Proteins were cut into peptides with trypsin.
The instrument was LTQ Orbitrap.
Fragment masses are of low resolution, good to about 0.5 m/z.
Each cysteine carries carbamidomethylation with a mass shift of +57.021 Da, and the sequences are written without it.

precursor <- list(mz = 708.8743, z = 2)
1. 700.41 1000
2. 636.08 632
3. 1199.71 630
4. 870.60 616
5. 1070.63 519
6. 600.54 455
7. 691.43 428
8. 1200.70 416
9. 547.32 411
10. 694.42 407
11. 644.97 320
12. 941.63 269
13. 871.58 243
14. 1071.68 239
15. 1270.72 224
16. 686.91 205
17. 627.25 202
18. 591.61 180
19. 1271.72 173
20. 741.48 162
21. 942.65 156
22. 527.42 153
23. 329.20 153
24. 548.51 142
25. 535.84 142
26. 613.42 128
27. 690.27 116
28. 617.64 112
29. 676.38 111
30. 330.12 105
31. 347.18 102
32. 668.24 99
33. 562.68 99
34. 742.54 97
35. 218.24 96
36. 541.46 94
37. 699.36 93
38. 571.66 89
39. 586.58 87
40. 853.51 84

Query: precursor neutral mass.
The neutral mass is 1415.734 Da, from (m/z − 1.00728) × 2.

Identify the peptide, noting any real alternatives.
1. RKQQSLEAEEAK: secure, 99%

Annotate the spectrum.
- y2, 218.24
- y3-H2O, 329.20
- y3, 347.18
- b9++, 535.84
- b4, 541.46
- y5, 547.32
- y5 isotope, 548.51
- b10++, 600.54
- b11++, 636.08
- y6, 676.38
- b6, 741.48
- b6 isotope, 742.54
- b7-NH3, 853.51
- b7, 870.60
- b7 isotope, 871.58
- b8, 941.63
- b8 isotope, 942.65
- b9, 1070.63
- b9 isotope, 1071.68
- b10, 1199.71
- b10 isotope, 1200.70
- b11, 1270.72
- b11 isotope, 1271.72